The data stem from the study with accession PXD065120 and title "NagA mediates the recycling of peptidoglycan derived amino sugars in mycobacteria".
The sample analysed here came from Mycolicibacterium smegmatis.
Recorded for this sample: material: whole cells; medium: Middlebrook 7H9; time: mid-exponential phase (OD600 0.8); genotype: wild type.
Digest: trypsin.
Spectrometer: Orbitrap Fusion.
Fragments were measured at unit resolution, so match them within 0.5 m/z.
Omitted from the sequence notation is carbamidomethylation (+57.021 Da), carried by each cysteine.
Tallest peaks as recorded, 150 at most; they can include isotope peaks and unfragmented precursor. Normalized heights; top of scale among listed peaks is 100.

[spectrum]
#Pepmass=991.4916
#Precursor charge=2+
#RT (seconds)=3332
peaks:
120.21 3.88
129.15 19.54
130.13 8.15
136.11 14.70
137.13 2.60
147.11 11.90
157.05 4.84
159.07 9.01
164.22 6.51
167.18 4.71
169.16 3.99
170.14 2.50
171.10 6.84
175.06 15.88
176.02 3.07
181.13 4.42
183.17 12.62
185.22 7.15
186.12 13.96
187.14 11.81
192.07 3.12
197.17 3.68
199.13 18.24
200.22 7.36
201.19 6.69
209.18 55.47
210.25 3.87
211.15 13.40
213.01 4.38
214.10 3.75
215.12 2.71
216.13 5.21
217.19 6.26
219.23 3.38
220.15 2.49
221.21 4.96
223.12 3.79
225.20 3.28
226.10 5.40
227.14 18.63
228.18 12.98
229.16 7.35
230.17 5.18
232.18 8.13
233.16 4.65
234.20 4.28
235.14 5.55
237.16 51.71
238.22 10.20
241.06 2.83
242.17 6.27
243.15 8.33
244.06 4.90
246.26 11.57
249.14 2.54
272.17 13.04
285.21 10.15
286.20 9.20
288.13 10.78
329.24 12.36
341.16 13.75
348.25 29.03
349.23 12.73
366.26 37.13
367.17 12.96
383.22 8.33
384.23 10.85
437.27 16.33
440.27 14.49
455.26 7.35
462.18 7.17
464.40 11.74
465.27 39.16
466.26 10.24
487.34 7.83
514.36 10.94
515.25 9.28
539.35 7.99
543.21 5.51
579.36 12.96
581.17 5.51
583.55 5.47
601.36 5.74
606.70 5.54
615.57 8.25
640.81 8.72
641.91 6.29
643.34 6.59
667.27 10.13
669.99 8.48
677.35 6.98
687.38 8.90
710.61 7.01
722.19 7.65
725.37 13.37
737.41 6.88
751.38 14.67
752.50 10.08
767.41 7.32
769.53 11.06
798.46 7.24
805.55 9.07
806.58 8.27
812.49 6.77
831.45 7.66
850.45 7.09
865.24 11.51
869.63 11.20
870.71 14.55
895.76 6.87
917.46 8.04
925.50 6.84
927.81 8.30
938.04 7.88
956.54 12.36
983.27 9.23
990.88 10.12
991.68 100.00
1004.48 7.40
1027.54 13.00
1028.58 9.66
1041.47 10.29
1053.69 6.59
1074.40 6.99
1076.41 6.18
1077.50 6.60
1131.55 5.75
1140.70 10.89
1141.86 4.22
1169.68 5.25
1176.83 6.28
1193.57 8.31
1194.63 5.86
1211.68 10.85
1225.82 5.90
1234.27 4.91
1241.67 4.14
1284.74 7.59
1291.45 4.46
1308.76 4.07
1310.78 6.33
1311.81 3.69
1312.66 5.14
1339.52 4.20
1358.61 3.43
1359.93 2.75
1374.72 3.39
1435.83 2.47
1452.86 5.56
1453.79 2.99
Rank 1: LPTMAEQALASGSPQNNPR, probability 90%; else HVEVPDQVVQVGDDAM[+15.9949]VK isolated at M+1, probability 5%
Mods: none | Formula: C82H136N26O29S | Precursor error: -0.0 ppm | Share of listed intensity explained: 11% | Backbone bonds with an ion: 10 of 18 | Source protein: Alcohol dehydrogenase, class IV (MSMEG_1392, A0QS90) | Protein positions: 352-370 | Precursor neutral mass: 1980.969 Da | Stretches of unproven order: L1-P2, T3-E6, S11-G12, P14-N17
Matched peaks (top candidate):
175.06  y1
272.17  y2
725.37  y6
812.49  y7
956.54  y9
1027.54  y10
1140.70  y11
1211.68  y12
211.15  b2
643.34  b6
1193.57  y12-H2O
183.17  a2
514.36  b5 or y10++
1028.58  y10 isotope
1141.86  y11 isotope